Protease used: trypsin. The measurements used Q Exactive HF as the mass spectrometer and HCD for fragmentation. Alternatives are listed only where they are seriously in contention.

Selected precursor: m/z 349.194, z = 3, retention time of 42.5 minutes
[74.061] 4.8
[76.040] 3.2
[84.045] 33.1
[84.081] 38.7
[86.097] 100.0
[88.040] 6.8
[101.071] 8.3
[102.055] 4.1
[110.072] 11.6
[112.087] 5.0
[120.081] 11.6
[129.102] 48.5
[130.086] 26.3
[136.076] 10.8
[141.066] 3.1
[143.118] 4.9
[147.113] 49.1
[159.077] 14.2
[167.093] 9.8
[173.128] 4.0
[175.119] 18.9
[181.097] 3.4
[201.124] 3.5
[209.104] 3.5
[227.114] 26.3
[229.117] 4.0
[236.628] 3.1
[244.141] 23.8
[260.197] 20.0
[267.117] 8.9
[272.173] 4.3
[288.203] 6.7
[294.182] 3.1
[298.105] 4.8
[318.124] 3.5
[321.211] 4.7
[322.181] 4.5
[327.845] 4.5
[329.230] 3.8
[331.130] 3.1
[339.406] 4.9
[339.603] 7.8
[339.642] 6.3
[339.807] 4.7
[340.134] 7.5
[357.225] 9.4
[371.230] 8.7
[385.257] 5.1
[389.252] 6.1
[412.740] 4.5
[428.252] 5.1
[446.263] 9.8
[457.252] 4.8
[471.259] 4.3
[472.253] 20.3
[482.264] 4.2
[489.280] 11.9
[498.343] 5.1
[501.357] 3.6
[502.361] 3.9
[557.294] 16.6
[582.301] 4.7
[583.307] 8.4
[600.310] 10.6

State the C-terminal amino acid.
K, lysine.

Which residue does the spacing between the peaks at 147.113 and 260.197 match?
The observed gap, 113.084, agrees with the residue mass of leucine or isoleucine (L/I), 113.084.

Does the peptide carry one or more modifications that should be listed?
Yes, carbamidomethylation on E6.

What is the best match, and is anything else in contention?
SRLDQE[+57.0215]LK
Confidence: fairly confident

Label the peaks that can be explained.
74.061  y(1)²⁺
84.045  imm(Q-NH3)
84.081  imm(K-NH3)
86.097  imm(L/I)
88.040  imm(D)
101.071  imm(Q)
112.087  imm(R-NH3)
129.102  y(1)-H2O
130.086  y(1)-NH3
147.113  y(1)
201.124  internal LD-CO
227.114  b(2)-NH3
229.117  internal LD
236.628  b(4)²⁺
244.141  b(2)
260.197  y(2)
329.230  a(3)
357.225  b(3)
428.252  y(3)-H2O
446.263  y(3)
471.259  y(7)-NH3²⁺
472.253  b(4)
557.294  y(4)-NH3
582.301  b(5)-H2O
600.310  b(5)

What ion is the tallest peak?
The ion observed at m/z 86.097 is imm(L/I). It represents the immonium ion of leucine or isoleucine.